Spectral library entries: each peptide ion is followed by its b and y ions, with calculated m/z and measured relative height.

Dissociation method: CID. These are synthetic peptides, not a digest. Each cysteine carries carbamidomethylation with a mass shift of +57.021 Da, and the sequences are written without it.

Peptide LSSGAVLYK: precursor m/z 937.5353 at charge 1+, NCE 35
310.176 / 140 y2
345.177 / 12 b4
416.214 / 109 b5
423.260 / 999 y3
515.282 / 633 b6
522.329 / 469 y4
593.366 / 176 y5
628.366 / 578 b7
650.387 / 385 y6
737.419 / 669 y7
791.430 / 699 b8
824.451 / 187 y8

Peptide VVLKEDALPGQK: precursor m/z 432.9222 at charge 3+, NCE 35
147.113 / 11 y1
199.144 / 100 b2
215.126 / 226 y4++
271.668 / 20 y5++
275.171 / 19 y2
285.186 / 5 b5++
312.228 / 10 b3
332.193 / 52 y3
342.700 / 13 b6++
378.219 / 40 b7++
429.222 / 7 y8++
429.246 / 7 y4
440.323 / 2 b4
483.287 / 7 b9++
493.269 / 18 y9++
511.798 / 1 b10++
542.330 / 23 y5
549.811 / 999 y10++
569.366 / 4 b5
575.827 / 4 b11++
599.346 / 63 y11++
613.367 / 15 y6
684.393 / 5 b6
728.394 / 2 y7
755.430 / 253 b7
857.436 / 3 y8
868.514 / 77 b8

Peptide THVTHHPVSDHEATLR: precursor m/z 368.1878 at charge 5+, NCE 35
120.061 / 12 b2++
175.119 / 161 y1
192.768 / 11 b5+++
195.129 / 34 y3++
220.119 / 16 b4++
230.648 / 34 y4++
239.114 / 56 b2
281.144 / 55 y7+++
288.648 / 373 b5++
303.828 / 167 b8+++
310.154 / 49 y8+++
338.182 / 154 b3
343.177 / 112 y9+++
357.178 / 586 b6++
363.698 / 9 y6++
371.181 / 17 b10+++
375.528 / 438 y10+++
389.251 / 182 y3
416.867 / 159 b11+++
421.212 / 157 y7++
421.214 / 157 y11+++
455.238 / 121 b8++
460.288 / 291 y4
464.728 / 311 y8++
466.901 / 999 y12+++
483.560 / 53 b13+++
498.754 / 24 b9++
500.583 / 16 y13+++
514.262 / 82 y9++
517.243 / 42 b14+++
533.606 / 7 y14+++
554.938 / 54 b15+++
556.268 / 124 b10++
562.788 / 44 y10++
576.289 / 54 b5
579.292 / 17 y15+++
589.330 / 52 y5
624.797 / 10 b11++
631.318 / 8 y11++
689.318 / 2 b12++
713.348 / 6 b6
726.389 / 1 y6
928.448 / 1 y8

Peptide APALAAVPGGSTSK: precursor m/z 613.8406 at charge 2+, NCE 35
169.097 / 1 b2
234.145 / 4 y2
240.134 / 64 b3
317.164 / 2 y7++
335.193 / 7 y3
353.218 / 161 b4
366.698 / 1 y8++
402.217 / 1 y9++
422.225 / 8 y4
424.255 / 213 b5
437.735 / 1 y10++
479.246 / 12 y5
494.277 / 3 y11++
495.293 / 234 b6
529.796 / 6 y12++
536.267 / 20 y6
578.322 / 60 y13++
594.361 / 487 b7
633.320 / 999 y7
691.414 / 9 b8
732.389 / 325 y8
748.435 / 6 b9
803.426 / 531 y9
805.457 / 14 b10
874.463 / 458 y10
892.489 / 5 b11
987.547 / 96 y11
993.536 / 4 b12
1058.584 / 65 y12
1080.568 / 6 b13
1155.637 / 1 y13

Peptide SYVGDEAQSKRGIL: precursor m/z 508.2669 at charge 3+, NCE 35
245.186 / 1 y2
251.103 / 109 b2
293.705 / 1 y5++
302.207 / 1 y3
337.221 / 1 y6++
350.171 / 39 b3
401.251 / 2 y7++
407.193 / 3 b4
436.769 / 7 y8++
458.309 / 1 y4
501.291 / 6 y9++
522.219 / 2 b5
558.804 / 12 y10++
586.404 / 1 y5
587.315 / 396 y11++
611.297 / 1 b11++
636.849 / 999 y12++
651.262 / 1 b6
673.436 / 1 y6
696.349 / 5 b13++
718.381 / 8 y13++
722.299 / 1 b7
801.494 / 1 y7
850.358 / 1 b8
872.531 / 1 y8
937.390 / 1 b9
1116.601 / 1 y10